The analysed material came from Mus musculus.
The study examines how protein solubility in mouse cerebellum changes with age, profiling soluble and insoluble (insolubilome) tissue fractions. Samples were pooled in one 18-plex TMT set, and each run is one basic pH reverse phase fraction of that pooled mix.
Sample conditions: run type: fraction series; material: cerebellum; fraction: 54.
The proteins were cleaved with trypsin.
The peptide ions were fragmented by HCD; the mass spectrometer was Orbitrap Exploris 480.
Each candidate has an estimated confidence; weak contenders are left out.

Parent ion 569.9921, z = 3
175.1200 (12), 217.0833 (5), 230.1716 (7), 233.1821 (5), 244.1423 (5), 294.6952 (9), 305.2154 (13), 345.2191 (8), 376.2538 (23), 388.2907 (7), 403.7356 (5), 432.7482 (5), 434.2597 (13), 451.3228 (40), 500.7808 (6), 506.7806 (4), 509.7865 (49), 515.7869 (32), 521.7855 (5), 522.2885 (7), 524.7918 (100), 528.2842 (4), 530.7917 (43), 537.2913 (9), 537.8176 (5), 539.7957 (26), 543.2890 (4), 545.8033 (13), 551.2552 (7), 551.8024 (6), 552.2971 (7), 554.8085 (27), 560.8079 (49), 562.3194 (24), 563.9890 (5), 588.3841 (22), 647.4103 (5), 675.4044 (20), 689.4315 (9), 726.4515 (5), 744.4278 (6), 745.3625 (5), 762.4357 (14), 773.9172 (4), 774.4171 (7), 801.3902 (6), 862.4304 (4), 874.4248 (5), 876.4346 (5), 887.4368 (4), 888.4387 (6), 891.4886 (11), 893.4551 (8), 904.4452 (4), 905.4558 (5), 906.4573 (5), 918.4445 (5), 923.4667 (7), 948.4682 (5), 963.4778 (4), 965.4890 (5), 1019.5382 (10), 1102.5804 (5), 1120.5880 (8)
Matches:
#1 (+304.21)-EQLSEQTHK(+304.21) - 0.99
PTMs: a TMTpro tag on the N-terminus and a TMTpro tag on K9
Elemental formula: C61[13C]14H124N16[15N]4O24
Intensity explained: 28%
Backbone bonds with an ion: 8 of 8
Source protein: Uveal autoantigen with coiled-coil domains and ankyrin repeats (Uaca, Q8CGB3)
Protein's organism: Mus musculus
Precursor neutral mass: 1706.954 Da
Order taken from the database: none
Peak assignments: y1 = 451.3228, b2 = 562.3194, y2 = 588.3841, b3 = 675.4044, b4 = 762.4357, tag ion = 305.2154, b1 = 434.2597, b5 = 891.4886, b6 = 1019.5382, y2++ = 294.6952, y3 = 689.4315, y3++ = 345.2191, b7 = 1120.5880, b4-H2O = 744.4278, a3 = 647.4103, prec-H2O+++ = 563.9890, b7-H2O = 1102.5804